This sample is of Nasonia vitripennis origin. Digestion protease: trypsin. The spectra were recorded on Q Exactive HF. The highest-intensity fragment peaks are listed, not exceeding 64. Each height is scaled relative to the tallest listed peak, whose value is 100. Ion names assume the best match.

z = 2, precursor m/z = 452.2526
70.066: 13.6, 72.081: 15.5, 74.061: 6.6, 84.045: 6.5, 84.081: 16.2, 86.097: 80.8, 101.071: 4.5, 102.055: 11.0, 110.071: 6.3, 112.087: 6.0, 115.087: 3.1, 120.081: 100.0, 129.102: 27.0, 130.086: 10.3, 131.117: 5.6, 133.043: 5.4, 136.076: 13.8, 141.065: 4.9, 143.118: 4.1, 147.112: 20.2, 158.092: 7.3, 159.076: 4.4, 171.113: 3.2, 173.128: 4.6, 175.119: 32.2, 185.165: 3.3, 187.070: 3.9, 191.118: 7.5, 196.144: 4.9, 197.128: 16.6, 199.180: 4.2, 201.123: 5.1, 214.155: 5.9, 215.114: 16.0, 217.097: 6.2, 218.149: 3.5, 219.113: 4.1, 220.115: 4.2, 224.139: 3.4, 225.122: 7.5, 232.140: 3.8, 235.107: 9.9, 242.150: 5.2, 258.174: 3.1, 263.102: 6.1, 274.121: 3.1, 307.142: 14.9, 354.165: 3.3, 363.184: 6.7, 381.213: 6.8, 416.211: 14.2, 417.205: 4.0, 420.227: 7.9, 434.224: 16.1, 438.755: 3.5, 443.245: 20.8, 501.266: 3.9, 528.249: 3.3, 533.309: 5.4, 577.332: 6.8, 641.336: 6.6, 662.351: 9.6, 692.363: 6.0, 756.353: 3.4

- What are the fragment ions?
  86.097 → immonium L/I
129.102 → y1-18
443.245 → precursor-18^2
147.112 → y1
84.081 → immonium K-17
307.142 → y2
102.055 → immonium E
130.086 → y1-17
662.351 → y5
420.227 → y3
225.122 → b2-17
84.045 → immonium E-18
214.155 → a2
533.309 → y4
133.043 → immonium C(cam)
242.150 → b2
101.071 → a1
224.139 → b2-18
354.165 → b3-17

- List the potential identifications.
  QLELLC(cam)K (near certain)

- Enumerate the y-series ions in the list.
  y1, y2, y3, y4 and y5.

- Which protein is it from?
  Importin N-terminal domain-containing protein (100122978, A0A7M7M790), residues 9 to 15.

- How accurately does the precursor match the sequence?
  Theory gives m/z 452.2520; the error is then +1.2 ppm.